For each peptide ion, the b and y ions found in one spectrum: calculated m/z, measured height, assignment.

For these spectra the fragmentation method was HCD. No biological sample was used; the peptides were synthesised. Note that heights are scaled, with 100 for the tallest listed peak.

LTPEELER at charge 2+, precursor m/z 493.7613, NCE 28
175.119 1 y1
215.139 11 b2
304.162 1 y2
386.695 100 y6++
417.246 2 y3
437.219 3 y7++
546.288 7 y4
675.331 7 y5
772.384 41 y6
873.431 1 y7

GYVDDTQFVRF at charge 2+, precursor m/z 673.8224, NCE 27
166.086 3 y1
221.092 46 b2
320.160 13 b3
322.187 27 y2
399.219 1 y6++
421.256 11 y3
435.187 3 b4
550.214 2 b5
563.780 6 y9++
568.324 22 y4
591.283 1 b10++
645.312 1 y10++
651.262 3 b6
696.383 17 y5
779.321 1 b7
797.430 25 y6
912.457 30 y7
926.389 2 b8
1025.457 1 b9
1027.484 100 y8
1126.553 37 y9
1181.559 1 b10

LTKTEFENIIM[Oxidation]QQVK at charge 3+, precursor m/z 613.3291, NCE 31
147.113 47 y1
215.139 33 b2
246.181 8 y2
374.240 6 y3
381.713 18 y6++
425.221 7 b7++
438.255 4 y7++
482.243 18 b8++
502.298 19 y4
573.324 7 b5
595.327 11 b10++
633.332 6 y10++
649.334 82 y5
720.393 15 b6
732.874 6 b12++
762.418 100 y6
812.424 14 y13++
849.435 12 b7
862.948 9 y14++
875.502 13 y7
963.478 48 b8
989.545 6 y8
1076.562 10 b9

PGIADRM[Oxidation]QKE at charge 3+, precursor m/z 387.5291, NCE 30
148.060 54 y1
155.081 64 b2
268.166 17 b3
276.155 25 y2
305.669 11 b6++
339.203 7 b4
354.179 13 y5++
379.187 8 b7++
404.214 4 y3
411.692 4 y6++
443.216 10 b8++
447.211 35 y7++
454.230 8 b5
503.753 19 y8++
507.263 5 b9++
532.264 100 y9++
551.249 2 y4
610.331 1 b6
707.350 5 y5
757.366 2 b7
822.377 7 y6
885.425 1 b8
893.415 22 y7

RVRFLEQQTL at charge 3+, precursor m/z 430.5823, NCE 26
132.102 58 y1
233.150 19 y2
336.719 14 b5++
401.240 25 b6++
465.269 81 b7++
529.299 100 b8++
579.823 54 b9++

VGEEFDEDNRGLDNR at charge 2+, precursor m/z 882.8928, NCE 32
157.097 3 b2
175.119 13 y1
286.140 5 b3
289.162 100 y2
404.189 2 y3
415.182 3 b4
422.723 24 y7++
480.236 5 y8++
544.758 30 y9++
574.294 8 y5
602.271 5 y10++
675.805 7 y11++
740.327 11 y12++
804.848 3 y13++
844.438 12 y7
921.347 6 b8
1191.491 7 b10
1476.624 54 b13
1590.667 3 b14

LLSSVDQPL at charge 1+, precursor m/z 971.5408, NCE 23
132.102 1 y1
227.175 1 b2
229.155 14 y2
314.207 2 b3
357.213 10 y3
401.239 2 b4
472.240 6 y4
500.308 13 b5
571.309 3 y5
615.335 16 b6
658.341 6 y6
743.393 100 b7
745.373 10 y7
840.446 5 b8
858.457 1 y8

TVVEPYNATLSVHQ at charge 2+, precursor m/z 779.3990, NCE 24
147.076 2 y1
201.123 47 b2
284.135 7 y2
300.192 30 b3
383.204 2 y3
429.234 30 b4
470.236 12 y4
516.759 1 y9++
526.287 1 b5
565.285 65 y10++
583.320 6 y5
629.807 10 y11++
679.341 11 y12++
684.367 10 y6
689.350 1 b6
706.364 1 b13++
728.875 1 y13++
755.405 7 y7
803.393 1 b7
869.448 7 y8
874.430 1 b8
975.478 1 b9
1032.511 4 y9
1088.562 1 b10
1129.564 100 y10
1258.606 22 y11
1357.675 17 y12